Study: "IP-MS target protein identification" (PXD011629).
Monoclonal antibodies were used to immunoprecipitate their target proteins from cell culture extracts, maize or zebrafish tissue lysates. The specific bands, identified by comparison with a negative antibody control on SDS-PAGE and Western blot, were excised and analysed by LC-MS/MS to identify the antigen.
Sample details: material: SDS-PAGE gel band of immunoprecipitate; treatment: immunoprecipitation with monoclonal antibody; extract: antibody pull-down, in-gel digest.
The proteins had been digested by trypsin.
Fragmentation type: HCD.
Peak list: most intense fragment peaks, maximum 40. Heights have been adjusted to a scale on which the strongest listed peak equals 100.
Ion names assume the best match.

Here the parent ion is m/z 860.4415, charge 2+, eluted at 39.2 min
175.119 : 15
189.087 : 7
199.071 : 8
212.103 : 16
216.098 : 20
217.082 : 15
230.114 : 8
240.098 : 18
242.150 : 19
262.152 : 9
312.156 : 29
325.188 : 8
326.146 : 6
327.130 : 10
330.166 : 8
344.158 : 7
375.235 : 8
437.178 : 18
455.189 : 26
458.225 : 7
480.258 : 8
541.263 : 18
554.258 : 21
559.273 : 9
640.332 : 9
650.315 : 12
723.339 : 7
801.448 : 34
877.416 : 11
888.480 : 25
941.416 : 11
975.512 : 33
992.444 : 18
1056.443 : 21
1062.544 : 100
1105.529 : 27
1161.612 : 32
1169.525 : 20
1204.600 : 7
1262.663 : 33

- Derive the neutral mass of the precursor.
  1718.868 Da [(m/z − 1.00728) × 2].

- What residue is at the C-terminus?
  R, arginine.

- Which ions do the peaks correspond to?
  175.119 y_1 +R, 262.152 y_2 +S, 375.235 y_3 +I, 801.448 y_7, 888.480 y_8 +S, 975.512 y_9 +S, 1062.544 y_10 +S, 1161.612 y_11 +V, 1262.663 y_12 +T, 217.082 b_2 +DT, 330.166 b_3 +L, 458.225 b_4 +Q, 559.273 b_5 +T, 199.071 b_2-H2O, 312.156 b_3-H2O, 541.263 b_5-H2O, 640.332 b_6-H2O, 189.087 a_2, 212.103 internal QT-H2O, 230.114 internal QT, 242.150 internal LQ

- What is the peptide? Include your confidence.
  DTLQTVSSSPVTEISR
ID confidence: 99%

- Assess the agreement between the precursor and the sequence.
  Compared with the calculated m/z (860.4416), the error amounts to -0.1 ppm.

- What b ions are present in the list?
  b2, b3, b4 and b5.

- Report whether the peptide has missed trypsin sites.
  Missed sites: 0.

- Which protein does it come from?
  Ligand-dependent nuclear receptor-interacting factor 1 (LRIF1, Q5T3J3, Homo sapiens), residues 394 to 409.